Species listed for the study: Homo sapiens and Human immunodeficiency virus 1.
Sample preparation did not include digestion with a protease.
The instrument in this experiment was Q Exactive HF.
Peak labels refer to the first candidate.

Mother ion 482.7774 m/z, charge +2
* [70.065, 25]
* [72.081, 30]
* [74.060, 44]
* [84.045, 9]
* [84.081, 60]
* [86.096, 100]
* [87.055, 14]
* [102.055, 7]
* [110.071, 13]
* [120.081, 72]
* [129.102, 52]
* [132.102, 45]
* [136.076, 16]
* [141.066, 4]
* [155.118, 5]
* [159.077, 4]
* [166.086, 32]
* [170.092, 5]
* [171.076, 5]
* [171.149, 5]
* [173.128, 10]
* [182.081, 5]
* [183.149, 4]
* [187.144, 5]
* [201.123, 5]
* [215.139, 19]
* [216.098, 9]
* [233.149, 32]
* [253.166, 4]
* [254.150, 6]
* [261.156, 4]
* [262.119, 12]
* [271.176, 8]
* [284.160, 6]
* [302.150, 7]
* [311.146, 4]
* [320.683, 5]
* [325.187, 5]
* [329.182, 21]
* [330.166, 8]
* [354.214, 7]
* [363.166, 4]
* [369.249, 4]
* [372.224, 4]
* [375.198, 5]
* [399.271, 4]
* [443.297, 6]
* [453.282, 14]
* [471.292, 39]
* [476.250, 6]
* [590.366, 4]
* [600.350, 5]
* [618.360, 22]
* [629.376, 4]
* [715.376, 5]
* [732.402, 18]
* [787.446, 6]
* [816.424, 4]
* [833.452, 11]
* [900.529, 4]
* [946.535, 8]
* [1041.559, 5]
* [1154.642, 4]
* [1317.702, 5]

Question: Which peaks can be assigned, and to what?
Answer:
y1 +L: 132.102
y2 +T: 233.149
b3 +KAA: 271.176
b4 +T: 372.224
b5 +V: 471.292
b6 +F: 618.360
b7 +N: 732.402
b8 +T: 833.452
y2-18: 215.139
y3-18: 329.182
y3-17: 330.166
y4-18: 476.250
b3-18: 253.166
b3-17: 254.150
b4-18: 354.214
b5-18: 453.282
b6-18: 600.350
b7-17: 715.376
b8-17: 816.424
a5: 443.297
a6: 590.366
int TV-28: 173.128
int TV: 201.123
int NT: 216.098
int FN: 262.119
int FNT: 363.166
imm(V): 72.081
imm(T): 74.060
imm(K-17): 84.081
imm(L/I): 86.096
imm(N): 87.055
imm(F): 120.081

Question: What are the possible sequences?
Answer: KAATVFNTL
P(correct): 99%

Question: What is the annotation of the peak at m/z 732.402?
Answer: m/z 732.402 represents b7, namely the first 7 residues (KAATVFN), charge 1+.